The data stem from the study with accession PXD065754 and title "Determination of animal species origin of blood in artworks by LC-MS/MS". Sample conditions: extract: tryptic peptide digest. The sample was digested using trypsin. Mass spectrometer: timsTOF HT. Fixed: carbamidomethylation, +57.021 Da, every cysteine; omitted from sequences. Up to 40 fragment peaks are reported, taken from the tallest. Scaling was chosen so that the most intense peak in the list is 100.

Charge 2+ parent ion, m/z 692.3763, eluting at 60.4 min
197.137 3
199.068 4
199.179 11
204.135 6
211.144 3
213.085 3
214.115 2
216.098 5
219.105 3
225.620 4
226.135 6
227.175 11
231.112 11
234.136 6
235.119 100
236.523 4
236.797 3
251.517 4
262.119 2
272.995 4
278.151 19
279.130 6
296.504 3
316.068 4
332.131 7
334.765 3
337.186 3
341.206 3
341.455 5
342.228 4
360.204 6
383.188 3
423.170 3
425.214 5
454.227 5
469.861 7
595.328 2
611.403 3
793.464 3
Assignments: 278.151 [y2]; 425.214 [y3]; 595.328 [y5]; 793.464 [y7]; 235.119 [b2]; 332.131 [b3-H2O]; 213.085 [int. PD]; 454.227 [int. PDGLA]
Match: HPDGLAVVGIFMK
Match probability: 0.90
Modifications: none; Chemical formula: C64H102N16O16S; Bonds covered: 5 of 12; Precursor neutral mass: 1382.738 Da; Stretches of unproven order: H1-P2, D3-A6, G9-I10, M12-K13